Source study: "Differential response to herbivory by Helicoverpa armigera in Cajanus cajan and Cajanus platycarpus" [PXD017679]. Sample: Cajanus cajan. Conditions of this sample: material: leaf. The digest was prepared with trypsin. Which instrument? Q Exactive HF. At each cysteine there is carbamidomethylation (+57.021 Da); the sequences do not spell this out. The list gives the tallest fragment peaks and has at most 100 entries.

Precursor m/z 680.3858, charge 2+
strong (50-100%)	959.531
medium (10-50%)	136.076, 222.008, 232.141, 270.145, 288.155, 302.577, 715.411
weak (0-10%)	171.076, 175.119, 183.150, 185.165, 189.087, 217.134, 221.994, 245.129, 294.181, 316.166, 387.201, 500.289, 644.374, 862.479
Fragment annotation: y9 = 959.531, b3-H2O = 270.145, y2 = 232.141, b3 = 288.155, y7 = 715.411, b2-H2O = 171.076, b2 = 189.087, int(PFAA) = 387.201, y8 = 862.479, int(PF-CO) = 217.134, int(PFA) = 316.166, int(PFAAI) = 500.289, y1 = 175.119, int(PF) = 245.129, y6 = 644.374
Putative peptide: TSVIPFAAILDGR
Confidence in the match: 99%
Alternative assignments: none
Modifications: none
Formula: C62H102N16O18
Monoisotopic mass: 1358.7558 Da
Mass error: +0.9 ppm
Matched intensity: 77%
Backbone bonds with an ion: 8 of 12
From protein: NnrU domain-containing protein (KK1_019854, A0A151U8Y4)
Protein positions: 318-330
Residues whose order the peaks leave open: T1-S2, A8-D11